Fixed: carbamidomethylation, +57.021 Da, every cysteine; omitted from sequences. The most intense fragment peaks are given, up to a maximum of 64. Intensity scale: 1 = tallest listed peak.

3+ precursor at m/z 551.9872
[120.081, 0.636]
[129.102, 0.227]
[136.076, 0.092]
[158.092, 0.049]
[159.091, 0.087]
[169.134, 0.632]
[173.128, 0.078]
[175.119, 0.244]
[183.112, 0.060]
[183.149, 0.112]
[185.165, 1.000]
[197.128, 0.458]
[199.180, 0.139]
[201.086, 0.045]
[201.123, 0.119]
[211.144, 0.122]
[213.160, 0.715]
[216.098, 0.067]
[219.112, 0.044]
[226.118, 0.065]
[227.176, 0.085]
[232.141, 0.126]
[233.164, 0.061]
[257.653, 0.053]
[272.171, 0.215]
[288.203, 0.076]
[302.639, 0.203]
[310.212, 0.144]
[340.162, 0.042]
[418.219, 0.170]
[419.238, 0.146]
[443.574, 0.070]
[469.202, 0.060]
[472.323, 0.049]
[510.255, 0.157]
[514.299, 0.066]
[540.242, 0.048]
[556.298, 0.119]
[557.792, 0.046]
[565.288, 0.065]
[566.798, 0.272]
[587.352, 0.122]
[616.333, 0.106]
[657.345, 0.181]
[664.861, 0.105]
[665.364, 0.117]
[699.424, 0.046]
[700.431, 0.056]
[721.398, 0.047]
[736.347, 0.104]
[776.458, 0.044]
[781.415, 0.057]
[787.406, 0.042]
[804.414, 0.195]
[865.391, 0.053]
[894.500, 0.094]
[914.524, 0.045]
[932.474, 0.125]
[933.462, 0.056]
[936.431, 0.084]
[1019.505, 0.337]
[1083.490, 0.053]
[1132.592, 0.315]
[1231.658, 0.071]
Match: LVLPVLSQFTHFPR
Probability correct: 0.99
Alternative assignments: none close
Mods: none | Precursor mass error: -0.3 ppm | Bonds covered: 12 of 13 | Protein: Protein transport protein sec24c (EmuJ_001144800, A0A068YNR7) | Residues: 942-955 | Protein's organism: Echinococcus multilocularis | Measured neutral mass: 1652.940 Da | Stretches of unproven order: L1-V2
Identified fragments:
ion	m/z
imm(F)	120.081
y1-NH3	158.092
PV-CO internal	169.134
LS-CO internal	173.128
y1	175.119
LS-H2O internal	183.112
LP-CO internal	183.149
a2	185.165
PV internal	197.128
LS internal	201.123
LP internal	211.144
b2	213.160
SQ internal	216.098
y2	272.171
VLP internal	310.212
y3	419.238
y11+++	443.574
y8++	510.255
y4	556.298
y9-H2O++	557.792
y9++	566.798
y10++	616.333
y5	657.345
y11++	664.861
y11++ isotope	665.364
y12++	721.398
y6	804.414
y7	932.474
y8	1019.505
y9	1132.592
y10	1231.658
Another precursor seems to contribute: KIPQNEAIIIFAEGNFWGR (4+), giving y2 232.141, y3 418.219, y4 565.288, y6 736.347, b7 781.415, y7 865.391, b8 894.500, y8 936.431

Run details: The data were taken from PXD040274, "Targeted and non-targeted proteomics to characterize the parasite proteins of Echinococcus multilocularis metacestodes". The sample comes from Echinococcus multilocularis. The sample: material: metacestode vesicle tissue; method: nanoLC C18, Q Exactive, data-dependent label-free. The enzyme used for digestion was trypsin. Fragmentation method: HCD.